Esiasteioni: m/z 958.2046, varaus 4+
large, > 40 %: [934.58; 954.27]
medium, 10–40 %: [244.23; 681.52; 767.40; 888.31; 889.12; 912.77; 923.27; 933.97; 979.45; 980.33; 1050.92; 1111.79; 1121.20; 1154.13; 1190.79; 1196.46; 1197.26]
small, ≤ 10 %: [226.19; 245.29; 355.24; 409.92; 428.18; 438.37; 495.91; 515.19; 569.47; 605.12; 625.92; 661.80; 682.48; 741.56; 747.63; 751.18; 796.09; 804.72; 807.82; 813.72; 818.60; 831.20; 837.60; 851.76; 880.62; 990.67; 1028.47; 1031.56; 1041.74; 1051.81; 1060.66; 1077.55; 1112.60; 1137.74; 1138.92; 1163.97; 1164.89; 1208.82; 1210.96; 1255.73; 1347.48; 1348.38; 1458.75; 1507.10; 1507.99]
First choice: SPQNSHSHSTPSSSVRPNS[+79.9663]PSPTALAFGDHPIVQPK at M+1 - 20% or S[+79.9663]PQNSHSHSTPSSSVRPNSPSPTALAFGDHPIVQPK at M+1 - 20% or SPQNSHSHST[+79.9663]PSSSVRPNSPSPTALAFGDHPIVQPK at M+1 - 15% or S[+79.9663]PQN[+0.9840]SHSHSTPSSSVRPNSPSPTALAFGDHPIVQPK - 5% or another sequence or form - 40%
Observed mass: 3828.789 Da (M+1 peak)
Peak annotations (top candidate):
244.23: y2
681.52: y6
818.60: y7
409.92: y7++
990.67: y9
495.91: y9++
1137.74: y10
569.47: y10++
1208.82: y11
605.12: y11++
747.63: y14++
796.09: y15++
888.31: y17++
438.37: b8++
226.19: y2-H2O
1190.79: y11-H2O
934.58: a9
682.48: y6 M+1
1138.92: y10 M+1

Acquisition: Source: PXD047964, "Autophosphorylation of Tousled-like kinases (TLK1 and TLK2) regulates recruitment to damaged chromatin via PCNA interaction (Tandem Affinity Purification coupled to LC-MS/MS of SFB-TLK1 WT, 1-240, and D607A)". Species: Homo sapiens. Protein digestion was performed with trypsin. Data acquired on Orbitrap Fusion Lumos. The fragment scans are low resolution (about ±0.5 m/z).